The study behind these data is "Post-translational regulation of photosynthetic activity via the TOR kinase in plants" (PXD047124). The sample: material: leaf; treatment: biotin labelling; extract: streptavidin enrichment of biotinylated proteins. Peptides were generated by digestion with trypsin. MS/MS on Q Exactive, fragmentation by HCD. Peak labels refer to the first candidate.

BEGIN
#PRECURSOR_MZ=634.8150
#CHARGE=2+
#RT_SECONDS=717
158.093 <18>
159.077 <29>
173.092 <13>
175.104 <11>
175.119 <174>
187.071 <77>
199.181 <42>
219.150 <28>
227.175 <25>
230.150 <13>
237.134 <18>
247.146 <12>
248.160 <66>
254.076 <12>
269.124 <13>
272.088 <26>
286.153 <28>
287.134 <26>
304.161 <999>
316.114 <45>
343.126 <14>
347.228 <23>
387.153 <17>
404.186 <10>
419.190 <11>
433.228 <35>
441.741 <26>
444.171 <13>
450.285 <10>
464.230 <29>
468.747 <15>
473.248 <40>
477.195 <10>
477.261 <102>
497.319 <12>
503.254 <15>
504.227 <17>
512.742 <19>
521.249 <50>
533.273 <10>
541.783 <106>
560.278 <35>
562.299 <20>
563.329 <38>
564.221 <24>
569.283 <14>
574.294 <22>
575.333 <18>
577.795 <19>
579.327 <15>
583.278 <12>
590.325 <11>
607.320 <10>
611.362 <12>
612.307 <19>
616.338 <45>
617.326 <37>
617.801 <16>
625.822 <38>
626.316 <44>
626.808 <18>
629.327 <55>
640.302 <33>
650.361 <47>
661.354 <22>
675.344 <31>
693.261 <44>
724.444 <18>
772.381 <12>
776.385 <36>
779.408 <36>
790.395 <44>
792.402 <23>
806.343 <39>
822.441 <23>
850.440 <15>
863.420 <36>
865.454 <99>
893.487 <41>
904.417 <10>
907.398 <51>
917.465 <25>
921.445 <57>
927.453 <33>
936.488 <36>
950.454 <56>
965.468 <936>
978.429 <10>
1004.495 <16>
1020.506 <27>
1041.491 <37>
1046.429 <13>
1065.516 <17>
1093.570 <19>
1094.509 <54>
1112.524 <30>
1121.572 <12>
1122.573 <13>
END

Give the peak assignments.
158.09 -> y1-NH3, 175.12 -> y1, 269.12 -> b2-NH3, 286.15 -> b2, 287.13 -> y2-NH3, 304.16 -> y2, 419.19 -> b6^2+, 562.30 -> y4-NH3, 579.33 -> y4, 965.47 -> b7, 1094.51 -> b8, 1112.52 -> y8

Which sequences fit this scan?
REWAM(+15.99)FKER
Confidence: 90%
Likely also present: LLNHENAEVTK (2+, m/z 634.34): 227.18 -> b2, 248.16 -> y2, 347.23 -> y3, 607.32 -> b5, 661.35 -> y6, 790.40 -> y7, 792.40 -> b7, 921.45 -> b8, 927.45 -> y8, 1020.51 -> b9, 1041.49 -> y9